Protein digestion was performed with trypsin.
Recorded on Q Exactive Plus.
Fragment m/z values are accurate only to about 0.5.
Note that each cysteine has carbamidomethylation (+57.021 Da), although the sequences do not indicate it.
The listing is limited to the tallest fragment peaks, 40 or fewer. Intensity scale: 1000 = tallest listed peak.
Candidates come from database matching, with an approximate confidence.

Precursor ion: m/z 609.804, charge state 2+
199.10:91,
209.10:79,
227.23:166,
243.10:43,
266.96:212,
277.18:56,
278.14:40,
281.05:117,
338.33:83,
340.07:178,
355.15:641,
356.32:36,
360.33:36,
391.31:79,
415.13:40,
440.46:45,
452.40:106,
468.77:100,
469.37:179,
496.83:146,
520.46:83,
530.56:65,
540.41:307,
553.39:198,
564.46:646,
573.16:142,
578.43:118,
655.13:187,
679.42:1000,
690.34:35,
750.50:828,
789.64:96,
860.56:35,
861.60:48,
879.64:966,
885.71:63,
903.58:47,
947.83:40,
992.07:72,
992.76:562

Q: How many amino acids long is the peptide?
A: It has 10 residues.

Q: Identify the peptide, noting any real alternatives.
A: [+42.0106]-ALLEADPEYR
Estimated confidence: 85%

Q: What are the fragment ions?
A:
ion	m/z
a2	199.10
b2-H2O	209.10
b2	227.23
y2	338.33
b3 or y5++	340.07
y7++	440.46
b4	469.37
y8++	496.83
b5	540.41
y9++	553.39
y4	564.46
y5	679.42
y6	750.50
y7-H2O	861.60
y7	879.64
y8	992.76

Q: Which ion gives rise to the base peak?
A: m/z 679.42: y5, the last 5 residues (DPEYR), charge 1+.

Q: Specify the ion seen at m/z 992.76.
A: The peak at m/z 992.76 is y8: the last 8 residues (LEADPEYR), charge 1+.

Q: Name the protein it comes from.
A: Small ribosomal subunit protein uS9 (rpsI, P21470), residues 86 to 95.